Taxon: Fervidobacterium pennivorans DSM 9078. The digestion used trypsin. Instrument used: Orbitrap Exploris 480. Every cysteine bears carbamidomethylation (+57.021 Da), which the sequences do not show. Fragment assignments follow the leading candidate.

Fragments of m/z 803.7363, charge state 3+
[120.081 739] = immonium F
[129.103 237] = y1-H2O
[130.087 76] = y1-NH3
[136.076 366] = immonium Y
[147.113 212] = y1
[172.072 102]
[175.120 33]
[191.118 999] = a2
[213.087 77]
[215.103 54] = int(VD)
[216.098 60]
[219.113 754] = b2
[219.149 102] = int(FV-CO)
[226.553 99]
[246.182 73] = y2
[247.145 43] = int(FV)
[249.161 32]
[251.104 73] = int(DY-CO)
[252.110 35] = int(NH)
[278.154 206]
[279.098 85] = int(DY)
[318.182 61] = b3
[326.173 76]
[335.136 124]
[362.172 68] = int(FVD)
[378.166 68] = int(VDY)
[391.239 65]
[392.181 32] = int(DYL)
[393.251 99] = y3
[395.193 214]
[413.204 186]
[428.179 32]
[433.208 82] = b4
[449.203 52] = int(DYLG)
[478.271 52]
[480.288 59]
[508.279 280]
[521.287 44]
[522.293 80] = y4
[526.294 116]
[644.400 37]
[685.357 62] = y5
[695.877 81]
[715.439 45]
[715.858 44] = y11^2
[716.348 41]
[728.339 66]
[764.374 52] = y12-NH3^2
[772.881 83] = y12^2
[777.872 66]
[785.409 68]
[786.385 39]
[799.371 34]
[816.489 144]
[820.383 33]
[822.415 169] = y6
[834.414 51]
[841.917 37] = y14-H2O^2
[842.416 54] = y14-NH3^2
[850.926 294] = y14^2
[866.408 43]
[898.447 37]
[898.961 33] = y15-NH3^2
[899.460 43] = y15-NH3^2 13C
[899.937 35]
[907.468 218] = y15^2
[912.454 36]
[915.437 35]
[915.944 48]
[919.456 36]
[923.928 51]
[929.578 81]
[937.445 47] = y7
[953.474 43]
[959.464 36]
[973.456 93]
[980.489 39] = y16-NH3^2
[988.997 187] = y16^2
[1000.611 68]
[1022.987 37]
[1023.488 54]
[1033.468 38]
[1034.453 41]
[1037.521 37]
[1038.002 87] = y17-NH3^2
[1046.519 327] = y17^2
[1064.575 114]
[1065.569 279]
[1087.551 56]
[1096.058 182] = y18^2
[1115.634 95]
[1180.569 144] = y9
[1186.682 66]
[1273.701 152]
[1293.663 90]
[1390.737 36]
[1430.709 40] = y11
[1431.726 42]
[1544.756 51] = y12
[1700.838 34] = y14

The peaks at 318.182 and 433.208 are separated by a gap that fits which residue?
The match is aspartate (D): gap 115.026, residue mass 115.027.

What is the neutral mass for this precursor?
From (m/z − 1.00728) × 3 we get 2408.187 Da.

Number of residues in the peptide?
Residue count: 20.

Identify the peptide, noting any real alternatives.
AFVDYLGVNHIDKDHYEFVK
Certainty: 99%